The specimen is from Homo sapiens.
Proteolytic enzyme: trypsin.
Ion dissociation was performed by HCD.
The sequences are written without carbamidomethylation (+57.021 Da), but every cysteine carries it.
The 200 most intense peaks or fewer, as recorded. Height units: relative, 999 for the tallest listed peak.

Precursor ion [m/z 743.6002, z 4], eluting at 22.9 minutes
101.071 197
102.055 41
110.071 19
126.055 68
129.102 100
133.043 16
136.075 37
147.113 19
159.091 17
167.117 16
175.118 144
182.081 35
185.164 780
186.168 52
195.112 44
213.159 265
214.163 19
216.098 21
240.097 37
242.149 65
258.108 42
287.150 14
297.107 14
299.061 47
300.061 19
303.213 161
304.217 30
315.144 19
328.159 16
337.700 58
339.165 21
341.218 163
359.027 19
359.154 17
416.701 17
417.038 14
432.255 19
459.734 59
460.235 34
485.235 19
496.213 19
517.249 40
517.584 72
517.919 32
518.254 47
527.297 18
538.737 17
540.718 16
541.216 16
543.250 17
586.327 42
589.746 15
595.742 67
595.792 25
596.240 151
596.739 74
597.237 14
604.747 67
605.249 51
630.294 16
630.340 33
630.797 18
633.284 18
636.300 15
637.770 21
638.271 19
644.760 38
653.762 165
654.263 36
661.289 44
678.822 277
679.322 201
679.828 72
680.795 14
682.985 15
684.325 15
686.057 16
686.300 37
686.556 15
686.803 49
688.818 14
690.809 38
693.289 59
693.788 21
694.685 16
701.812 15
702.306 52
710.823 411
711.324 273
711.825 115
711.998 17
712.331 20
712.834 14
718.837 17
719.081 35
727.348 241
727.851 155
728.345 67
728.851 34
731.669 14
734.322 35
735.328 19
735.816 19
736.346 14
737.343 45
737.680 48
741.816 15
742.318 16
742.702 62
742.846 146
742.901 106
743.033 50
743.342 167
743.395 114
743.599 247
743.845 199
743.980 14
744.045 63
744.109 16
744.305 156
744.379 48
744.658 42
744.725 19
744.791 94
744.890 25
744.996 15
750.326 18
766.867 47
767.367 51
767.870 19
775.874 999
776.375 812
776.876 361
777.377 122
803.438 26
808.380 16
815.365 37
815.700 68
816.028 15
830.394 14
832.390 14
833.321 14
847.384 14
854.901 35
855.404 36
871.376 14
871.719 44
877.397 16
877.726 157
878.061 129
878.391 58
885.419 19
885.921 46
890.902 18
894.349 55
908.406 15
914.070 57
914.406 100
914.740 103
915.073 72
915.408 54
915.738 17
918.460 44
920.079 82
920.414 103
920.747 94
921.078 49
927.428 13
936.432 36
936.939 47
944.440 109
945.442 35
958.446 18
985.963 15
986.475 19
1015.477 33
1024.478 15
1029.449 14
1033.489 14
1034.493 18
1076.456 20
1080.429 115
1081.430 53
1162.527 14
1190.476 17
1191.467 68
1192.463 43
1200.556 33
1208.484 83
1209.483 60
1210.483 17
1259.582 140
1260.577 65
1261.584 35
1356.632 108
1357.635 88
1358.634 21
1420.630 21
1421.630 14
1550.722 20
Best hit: VIQWCTHHKDDPPPPEDDENKEKR at M+1, 0.90
Theoretical neutral mass: 2969.3726 Da
Share of listed intensity explained: 61%
Backbone bonds with an ion: 16 of 23
Species: Homo sapiens
Neutral mass: 2970.372 Da (M+1 peak)
Ions assigned: 175.118 -> y1, 303.213 -> y2, 432.255 -> y3, 337.700 -> y5 2+, 803.438 -> y6, 918.460 -> y7, 459.734 -> y7 2+, 1033.489 -> y8, 517.249 -> y8 2+, 1162.527 -> y9, 1259.582 -> y10, 630.294 -> y10 2+, 1356.632 -> y11, 678.822 -> y11 2+, 727.348 -> y12 2+, 485.235 -> y12 3+, 775.874 -> y13 2+, 517.584 -> y13 3+, 890.902 -> y15 2+, 815.365 -> y20 3+, 877.397 -> y21 3+, 920.079 -> y22 3+, 213.159 -> b2, 341.218 -> b3, 527.297 -> b4, 595.792 -> b9 2+, 1420.630 -> b11, 710.823 -> b11 2+, 1015.477 -> y8-H2O, 718.837 -> y12-NH3 2+, 766.867 -> y13-H2O 2+, 767.367 -> y13-NH3 2+, 908.406 -> b7-NH3, 701.812 -> b11-H2O 2+, 702.306 -> b11-NH3 2+, 185.164 -> a2, 167.117 -> int PP-CO, 195.112 -> int PP, 242.149 -> int IQ, 287.150 -> int QW-CO, 315.144 -> int QW, 359.154 -> int KDD, 496.213 -> int HKDD, 633.284 -> int PPPPED, 101.071 -> imm. Q, 102.055 -> imm. E, 110.071 -> imm. H, 133.043 -> imm. C(cam), 159.091 -> imm. W, 186.168 -> a2 13C, 214.163 -> b2 13C, 304.217 -> y2 13C, 460.235 -> y7 2+ 13C, 517.919 -> y13 3+ 13C, 518.254 -> y13 3+ 13C2, 630.797 -> y10 2+ 13C, 679.322 -> y11 2+ 13C, 679.828 -> y11 2+ 13C2, 711.324 -> b11 2+ 13C, 711.825 -> b11 2+ 13C2, 712.331 -> b11 2+ 13C3, 727.851 -> y12 2+ 13C, 767.870 -> y13-NH3 2+ 13C, 776.375 -> y13 2+ 13C, 776.876 -> y13 2+ 13C2, 777.377 -> y13 2+ 13C3, 815.700 -> y20 3+ 13C, 816.028 -> y20 3+ 13C2, 877.726 -> y21 3+ 13C, 878.061 -> y21 3+ 13C2, 878.391 -> y21 3+ 13C3, 920.414 -> y22 3+ 13C, 920.747 -> y22 3+ 13C2, 921.078 -> y22 3+ 13C3, 1034.493 -> y8 13C, 1260.577 -> y10 13C, 1261.584 -> y10 13C2, 1357.635 -> y11 13C, 1358.634 -> y11 13C2, 1421.630 -> b11 13C